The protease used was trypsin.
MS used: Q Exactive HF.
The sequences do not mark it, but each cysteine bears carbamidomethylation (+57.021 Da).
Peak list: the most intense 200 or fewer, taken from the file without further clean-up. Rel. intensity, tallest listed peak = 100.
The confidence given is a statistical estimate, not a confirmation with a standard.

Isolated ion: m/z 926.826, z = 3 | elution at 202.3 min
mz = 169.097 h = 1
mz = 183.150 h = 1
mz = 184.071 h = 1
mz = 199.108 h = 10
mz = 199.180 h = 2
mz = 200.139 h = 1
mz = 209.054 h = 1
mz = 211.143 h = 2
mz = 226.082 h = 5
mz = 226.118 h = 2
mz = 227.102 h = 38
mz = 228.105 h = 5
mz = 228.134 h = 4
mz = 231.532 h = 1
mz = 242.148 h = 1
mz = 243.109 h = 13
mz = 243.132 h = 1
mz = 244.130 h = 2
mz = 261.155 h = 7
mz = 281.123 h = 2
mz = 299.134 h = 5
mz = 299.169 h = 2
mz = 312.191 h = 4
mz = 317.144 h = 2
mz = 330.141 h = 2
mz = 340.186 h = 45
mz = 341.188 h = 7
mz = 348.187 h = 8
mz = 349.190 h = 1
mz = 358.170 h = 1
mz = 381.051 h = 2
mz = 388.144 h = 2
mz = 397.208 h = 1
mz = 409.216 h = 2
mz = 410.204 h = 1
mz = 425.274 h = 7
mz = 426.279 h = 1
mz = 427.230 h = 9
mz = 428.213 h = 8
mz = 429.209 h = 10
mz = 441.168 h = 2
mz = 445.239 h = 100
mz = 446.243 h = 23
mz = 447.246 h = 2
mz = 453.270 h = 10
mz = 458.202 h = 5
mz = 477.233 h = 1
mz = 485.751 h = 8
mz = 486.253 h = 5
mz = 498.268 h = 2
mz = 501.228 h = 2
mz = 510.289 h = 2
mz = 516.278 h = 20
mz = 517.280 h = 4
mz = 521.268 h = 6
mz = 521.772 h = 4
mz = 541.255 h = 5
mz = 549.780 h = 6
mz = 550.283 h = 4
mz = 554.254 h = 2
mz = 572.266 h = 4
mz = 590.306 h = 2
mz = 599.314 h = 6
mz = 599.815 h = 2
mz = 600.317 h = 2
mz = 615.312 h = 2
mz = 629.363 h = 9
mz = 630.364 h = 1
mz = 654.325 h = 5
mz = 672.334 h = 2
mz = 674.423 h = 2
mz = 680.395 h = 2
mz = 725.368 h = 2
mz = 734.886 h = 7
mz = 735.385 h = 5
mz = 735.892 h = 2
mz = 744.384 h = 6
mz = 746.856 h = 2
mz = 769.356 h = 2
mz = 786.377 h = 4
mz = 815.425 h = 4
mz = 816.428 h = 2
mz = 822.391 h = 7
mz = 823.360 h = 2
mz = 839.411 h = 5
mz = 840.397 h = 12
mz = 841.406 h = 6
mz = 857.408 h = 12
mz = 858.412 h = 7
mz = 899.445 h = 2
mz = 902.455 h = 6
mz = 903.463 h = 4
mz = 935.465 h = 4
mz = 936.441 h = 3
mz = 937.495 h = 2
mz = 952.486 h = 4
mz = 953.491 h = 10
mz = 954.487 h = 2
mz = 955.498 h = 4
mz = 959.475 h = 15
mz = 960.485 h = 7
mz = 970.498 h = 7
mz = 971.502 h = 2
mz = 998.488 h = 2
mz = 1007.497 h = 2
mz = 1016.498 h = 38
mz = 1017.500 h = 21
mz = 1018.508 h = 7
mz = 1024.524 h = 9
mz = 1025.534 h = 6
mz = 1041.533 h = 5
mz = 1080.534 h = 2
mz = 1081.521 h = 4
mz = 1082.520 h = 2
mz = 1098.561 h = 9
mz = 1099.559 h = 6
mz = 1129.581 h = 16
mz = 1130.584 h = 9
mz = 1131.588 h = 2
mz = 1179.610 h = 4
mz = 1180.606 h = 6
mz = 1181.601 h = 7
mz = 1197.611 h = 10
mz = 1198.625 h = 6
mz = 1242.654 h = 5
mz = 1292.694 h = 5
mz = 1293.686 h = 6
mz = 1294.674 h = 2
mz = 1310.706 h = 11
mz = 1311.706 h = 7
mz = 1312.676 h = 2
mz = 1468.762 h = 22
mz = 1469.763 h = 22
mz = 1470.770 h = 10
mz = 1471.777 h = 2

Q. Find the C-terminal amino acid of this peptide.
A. The residue is lysine (K).

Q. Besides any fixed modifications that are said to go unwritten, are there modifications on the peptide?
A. The answer is no.

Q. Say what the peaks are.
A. 169.10 = int AP | 183.15 = int LP-CO | 199.11 = int PE-CO | 200.14 = int LN-CO | 211.14 = int LP | 226.08 = b2-NH3 | 227.10 = int PE | 228.11 = int PE isotope | 228.13 = int LN | 242.15 = int IAG | 243.11 = b2 | 243.13 = int EL | 244.13 = y2-NH3 | 261.16 = y2 | 281.12 = int PSN-H2O | 299.13 = int PSN | 299.17 = int LNA | 317.14 = int SGAT | 330.14 = b3 | 340.19 = int LPE | 341.19 = int LPE isotope | 348.19 = y3 | 349.19 = y3 isotope | 397.21 = int DLAP | 427.23 = y4-H2O | 428.21 = y4-NH3 | 441.17 = b5-NH3 | 445.24 = y4 | 446.24 = y4 isotope | 447.25 = y4 2nd isotope | 453.27 = int LPEL | 458.20 = b5 | 498.27 = y5-H2O | 510.29 = int PELIG | 516.28 = y5 | 517.28 = y5 isotope | 629.36 = y6 | 630.36 = y6 isotope | 654.33 = b7-H2O | 672.33 = b7 | 734.89 = y15^2+ | 735.39 = y15^2+ isotope | 735.89 = y15^2+ 2nd isotope | 744.38 = y7 | 769.36 = b8-NH3 | 786.38 = b8 | 815.43 = y8 | 816.43 = y8 isotope | 839.41 = b9-H2O | 857.41 = b9 | 858.41 = b9 isotope | 902.46 = y9 | 903.46 = y9 isotope | 952.49 = b10-H2O | 959.48 = y10 | 960.49 = y10 isotope | 970.50 = b10 | 971.50 = b10 isotope | 998.49 = y11-H2O | 1016.50 = y11 | 1017.50 = y11 isotope | 1018.51 = y11 2nd isotope | 1041.53 = b11 | 1080.53 = b12-H2O | 1081.52 = b12-NH3 | 1082.52 = b12-NH3 isotope | 1098.56 = b12 | 1099.56 = b12 isotope | 1129.58 = y12 | 1130.58 = y12 isotope | 1131.59 = y12 2nd isotope | 1179.61 = b13-H2O | 1180.61 = b13-NH3 | 1181.60 = b13-NH3 isotope | 1197.61 = b13 | 1198.63 = b13 isotope | 1242.65 = y13 | 1292.69 = b14-H2O | 1293.69 = b14-NH3 | 1310.71 = b14 | 1311.71 = b14 isotope | 1468.76 = y15 | 1469.76 = y15 isotope | 1470.77 = y15 2nd isotope | 1471.78 = y15 3rd isotope

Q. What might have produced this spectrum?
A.
- NQSGATLNAIAGVLPELIGGSADLAPSNK, probability 0.99